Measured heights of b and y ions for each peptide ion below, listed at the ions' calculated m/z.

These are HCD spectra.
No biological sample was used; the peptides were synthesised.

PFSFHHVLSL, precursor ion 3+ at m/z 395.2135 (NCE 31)
110.0706 1000 (imm(H)); 132.1019 600 (y(1)); 219.1339 290 (y(2)); 245.1284 180 (b(2)); 308.6476 30 (b(5)²⁺); 332.1605 100 (b(3)); 377.1770 800 (b(6)²⁺); 426.7112 200 (b(7)²⁺)
479.2289 30 (b(4)); 483.2532 40 (b(8)²⁺); 616.2878 650 (b(5)); 753.3467 250 (b(6)); 852.4152 40 (b(7))

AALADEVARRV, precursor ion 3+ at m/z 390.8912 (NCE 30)
118.0863 30 (y(1)); 143.0815 140 (b(2)); 251.1664 10 (y(4)²⁺); 256.1656 10 (b(3)); 300.7007 50 (y(5)²⁺); 365.2219 270 (y(6)²⁺); 422.7354 150 (y(7)²⁺); 458.2540 810 (y(8)²⁺)
514.7960 1000 (y(9)²⁺); 550.3146 320 (y(10)²⁺)

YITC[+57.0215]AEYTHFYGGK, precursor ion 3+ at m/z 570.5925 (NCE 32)
147.1128 340 (y(1)); 204.1343 240 (y(2)); 261.1557 480 (y(3)); 277.1547 460 (b(2)); 354.6768 80 (y(6)²⁺); 378.2024 90 (b(3)); 424.2191 450 (y(4)); 486.7323 140 (y(8)²⁺)
551.2536 100 (y(9)²⁺); 571.2875 820 (y(5)); 586.7722 420 (y(10)²⁺); 666.7875 690 (y(11)²⁺); 708.3464 490 (y(6)); 717.3113 1000 (y(12)²⁺); 773.8534 100 (y(13)²⁺); 809.3940 570 (y(7))
972.4574 580 (y(8)); 1101.5000 490 (y(9)); 1172.5371 820 (y(10)); 1332.5677 120 (y(11))

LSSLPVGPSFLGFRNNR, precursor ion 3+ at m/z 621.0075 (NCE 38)
175.1190 100 (y(1)); 201.1234 130 (b(2)); 288.1554 70 (b(3)); 289.1619 30 (y(2)); 403.2048 40 (y(3)); 512.2778 20 (y(8)²⁺); 604.3202 150 (y(10)²⁺); 632.8309 570 (y(11)²⁺)
682.3651 260 (y(12)²⁺); 730.8915 1000 (y(13)²⁺); 763.3958 30 (y(6)); 787.4335 40 (y(14)²⁺); 830.9495 90 (y(15)²⁺); 874.4656 50 (y(16)²⁺); 876.4799 20 (y(7)); 1207.6331 30 (y(10))
1264.6545 30 (y(11))

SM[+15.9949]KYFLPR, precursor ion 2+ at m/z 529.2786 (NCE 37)
175.1190 270 (y(1)); 235.0747 100 (b(2)); 272.1717 230 (y(2)); 363.1697 20 (b(3)); 385.2558 120 (y(3)); 412.2449 80 (y(6)²⁺); 485.7626 20 (y(7)²⁺); 526.2330 30 (b(4))
532.3242 610 (y(4)); 673.3014 10 (b(5)); 695.3875 1000 (y(5)); 823.4825 570 (y(6))

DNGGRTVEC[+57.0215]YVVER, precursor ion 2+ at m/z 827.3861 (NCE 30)
175.1190 290 (y(1)); 304.1616 30 (y(2)); 403.2299 30 (y(3)); 500.2212 40 (b(5)); 576.7405 20 (b(10)²⁺); 665.3617 20 (y(5)); 712.8512 30 (y(12)²⁺); 769.8726 1000 (y(13)²⁺)
825.3923 90 (y(6)); 829.3799 60 (b(8)); 954.4349 100 (y(7)); 989.4105 20 (b(9)); 1053.5034 30 (y(8)); 1152.4739 50 (b(10)); 1154.5510 100 (y(9)); 1251.5422 70 (b(11))
1350.6107 40 (b(12)); 1479.6533 100 (b(13))

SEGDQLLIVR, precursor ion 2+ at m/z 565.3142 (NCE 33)
175.1190 240 (y(1)); 217.0819 530 (b(2)); 274.1034 80 (b(3)); 274.1874 250 (y(2)); 387.2714 360 (y(3)); 389.1303 60 (b(4)); 500.3555 500 (y(4)); 517.1889 30 (b(5))
613.4396 360 (y(5)); 630.2729 30 (b(6)); 741.4981 300 (y(6)); 856.5251 130 (y(7)); 913.5466 1000 (y(8))

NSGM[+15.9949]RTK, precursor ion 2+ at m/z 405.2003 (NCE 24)
147.1128 70 (y(1)); 202.0822 360 (b(2)); 248.1605 40 (y(2)); 259.1037 30 (b(3)); 304.6629 160 (y(5)²⁺); 332.1476 20 (b(6)²⁺); 348.1789 1000 (y(6)²⁺); 404.2616 50 (y(3))
551.2970 90 (y(4)); 562.2402 30 (b(5)); 608.3185 760 (y(5)); 663.2879 60 (b(6)); 695.3505 310 (y(6))

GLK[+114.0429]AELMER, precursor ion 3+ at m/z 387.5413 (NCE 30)
171.1128 120 (b(2)); 175.1190 480 (y(1)); 207.1290 20 (b(3)²⁺); 218.1047 40 (y(3)²⁺); 274.6467 20 (y(4)²⁺); 304.1616 350 (y(2)); 413.2507 190 (b(3)); 435.2020 1000 (y(3))
484.2878 70 (b(4)); 495.7555 30 (y(7)²⁺); 548.2861 660 (y(4)); 613.3304 110 (b(5)); 677.3287 280 (y(5)); 726.4145 30 (b(6)); 748.3658 300 (y(6))

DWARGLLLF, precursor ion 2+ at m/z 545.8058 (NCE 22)
166.0863 730 (y(1)); 279.1703 430 (y(2)); 302.1135 70 (b(2)); 350.1823 20 (b(6)²⁺); 392.2544 40 (y(3)); 406.7243 190 (b(7)²⁺); 463.2664 310 (b(8)²⁺); 529.2518 30 (b(4))
699.3573 160 (b(6)); 718.4610 20 (y(6)); 789.4981 130 (y(7)); 812.4413 1000 (b(7)); 925.5254 850 (b(8))

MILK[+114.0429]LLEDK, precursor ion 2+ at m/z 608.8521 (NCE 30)
147.1128 210 (y(1)); 245.1318 390 (b(2)); 262.1397 150 (y(2)); 391.1823 140 (y(3)); 486.7899 360 (y(7)²⁺); 504.2664 220 (y(4)); 543.3319 120 (y(8)²⁺); 600.3538 150 (b(4))
617.3505 340 (y(5)); 713.4379 50 (b(5)); 826.5219 60 (b(6)); 859.4883 460 (y(6)); 972.5724 1000 (y(7)); 1085.6565 140 (y(8))

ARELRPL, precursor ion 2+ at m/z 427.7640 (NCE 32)
132.1019 80 (y(1)); 228.1455 200 (b(2)); 229.1547 1000 (y(2)); 313.6903 880 (b(5)²⁺); 314.1949 160 (y(5)²⁺); 357.1881 280 (b(3)); 362.2166 80 (b(6)²⁺); 385.2558 240 (y(3))
392.2454 80 (y(6)²⁺); 470.2722 240 (b(4)); 498.3398 480 (y(4)); 626.3733 40 (b(5)); 627.3824 960 (y(5))

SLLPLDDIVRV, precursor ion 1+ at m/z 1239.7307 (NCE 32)
201.1234 30 (b(2)); 274.1874 40 (y(2)); 314.2074 50 (b(3)); 373.2558 80 (y(3)); 486.3398 630 (y(4)); 601.3668 1000 (y(5)); 716.3937 70 (y(6)); 754.3981 60 (b(7))
867.4822 80 (b(8)); 926.5306 130 (y(8)); 966.5506 40 (b(9)); 1039.6146 40 (y(9)); 1122.6517 200 (b(10))

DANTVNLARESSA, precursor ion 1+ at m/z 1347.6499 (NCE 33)
187.0713 20 (b(2)); 301.1143 50 (b(3)); 393.1616 10 (y(4)); 402.1619 180 (b(4)); 501.2303 90 (b(5)); 549.2627 100 (y(5)); 615.2733 70 (b(6)); 620.2998 80 (y(6))
728.3574 170 (b(7)); 733.3839 100 (y(7)); 799.3945 50 (b(8)); 847.4268 60 (y(8)); 946.4952 70 (y(9)); 955.4955 180 (b(9)); 1047.5430 60 (y(10)); 1084.5382 80 (b(10))
1161.5858 80 (y(11)); 1171.5702 40 (b(11)); 1232.6229 1000 (y(12)); 1258.6022 50 (b(12))